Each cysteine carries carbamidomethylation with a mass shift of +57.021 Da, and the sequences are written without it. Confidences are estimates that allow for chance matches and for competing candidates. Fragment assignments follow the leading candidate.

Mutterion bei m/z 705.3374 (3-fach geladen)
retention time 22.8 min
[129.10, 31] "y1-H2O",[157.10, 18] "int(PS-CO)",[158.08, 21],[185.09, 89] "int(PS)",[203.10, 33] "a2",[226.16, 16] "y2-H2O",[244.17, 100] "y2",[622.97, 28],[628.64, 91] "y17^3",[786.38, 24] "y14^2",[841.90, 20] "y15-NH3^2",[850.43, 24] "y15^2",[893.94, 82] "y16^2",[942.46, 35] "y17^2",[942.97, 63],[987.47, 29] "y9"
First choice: ETPSQDINNKGDDAQEKPK
Confidence in the match: 0.90
Theoretical neutral mass: 2112.9924 Da
Mass error: -0.9 ppm
Share of listed intensity explained: 84%
Bond coverage: 6 of 18
Observed mass: 2112.990 Da
Residues whose order the peaks leave open: E1-T2, D6-K10, G11-K17, P18-K19

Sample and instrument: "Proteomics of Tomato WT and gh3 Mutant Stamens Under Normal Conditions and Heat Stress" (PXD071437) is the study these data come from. The sample was taken from Solanum lycopersicum. Experimental condition: strain: Micro-Tom; material: stamens from 10 mm floral buds. Proteins were subjected to digestion with trypsin. Tandem mass spectra were obtained on Q Exactive.